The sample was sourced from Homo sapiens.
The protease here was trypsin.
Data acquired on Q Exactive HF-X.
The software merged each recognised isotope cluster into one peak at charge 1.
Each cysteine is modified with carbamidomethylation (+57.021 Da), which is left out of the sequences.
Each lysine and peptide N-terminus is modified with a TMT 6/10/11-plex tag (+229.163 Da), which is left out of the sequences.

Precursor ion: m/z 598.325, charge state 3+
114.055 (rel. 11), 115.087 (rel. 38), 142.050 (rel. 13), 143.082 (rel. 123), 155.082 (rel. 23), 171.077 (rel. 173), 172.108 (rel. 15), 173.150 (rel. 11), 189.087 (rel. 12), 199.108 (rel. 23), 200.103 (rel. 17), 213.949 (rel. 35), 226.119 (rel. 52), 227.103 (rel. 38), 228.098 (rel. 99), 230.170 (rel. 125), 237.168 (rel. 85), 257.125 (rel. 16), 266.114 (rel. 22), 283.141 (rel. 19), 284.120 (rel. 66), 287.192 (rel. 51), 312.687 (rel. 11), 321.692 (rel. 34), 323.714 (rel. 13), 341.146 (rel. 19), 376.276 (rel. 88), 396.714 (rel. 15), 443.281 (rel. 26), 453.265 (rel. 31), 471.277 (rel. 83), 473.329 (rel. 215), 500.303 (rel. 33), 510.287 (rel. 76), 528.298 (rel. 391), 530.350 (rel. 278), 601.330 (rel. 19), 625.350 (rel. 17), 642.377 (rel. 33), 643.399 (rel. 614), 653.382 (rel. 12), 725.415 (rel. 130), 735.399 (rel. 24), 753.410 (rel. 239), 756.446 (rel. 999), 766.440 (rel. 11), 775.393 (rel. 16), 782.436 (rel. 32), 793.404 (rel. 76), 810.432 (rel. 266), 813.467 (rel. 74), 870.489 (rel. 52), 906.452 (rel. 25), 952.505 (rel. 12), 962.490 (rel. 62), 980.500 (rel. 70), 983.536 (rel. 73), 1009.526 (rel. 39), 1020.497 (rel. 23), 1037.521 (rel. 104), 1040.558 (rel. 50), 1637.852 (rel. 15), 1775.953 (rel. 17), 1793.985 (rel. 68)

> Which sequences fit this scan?
GPSGPQGP(ox)GGP(ox)P(ox)GPK
Confidence: high

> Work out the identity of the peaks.
143.08 -> GP(ox)-CO internal, 155.08 -> GP internal, 171.08 -> GP(ox) internal, 199.11 -> P(ox)P(ox)-CO internal, 226.12 -> PQ internal, 227.10 -> P(ox)P(ox) internal, 228.10 -> GP(ox)G internal, 230.17 -> tag ion, 237.17 -> y2(2+), 283.14 -> GPQ internal, 287.19 -> b1, 341.15 -> P(ox)GGP(ox) internal, 376.28 -> y1, 443.28 -> a3, 453.27 -> b3-H2O, 471.28 -> b3, 473.33 -> y2, 500.30 -> a4, 510.29 -> b4-H2O, 528.30 -> b4, 530.35 -> y3, 625.35 -> b5, 643.40 -> y4, 725.42 -> a6, 735.40 -> b6-H2O, 753.41 -> b6, 756.45 -> y5, 782.44 -> a7, 793.40 -> b7-NH3, 810.43 -> b7, 813.47 -> y6, 870.49 -> y7, 906.45 -> b8-NH3, 952.51 -> a9, 962.49 -> b9-H2O, 980.50 -> b9, 983.54 -> y8, 1009.53 -> a10, 1020.50 -> b10-NH3, 1037.52 -> b10, 1040.56 -> y9

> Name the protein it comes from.
Collagen alpha-1(I) chain (COL1A1, P02452), residues 416 to 430.

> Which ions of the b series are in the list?
b1, b3, b4, b5, b6, b7, b9 and b10.

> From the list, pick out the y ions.
y1, y2, y3, y4, y5, y6, y7, y8 and y9.

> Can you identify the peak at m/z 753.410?
The peak at m/z 753.410 is b6: the first 6 residues (GPSGPQ), charge 1+.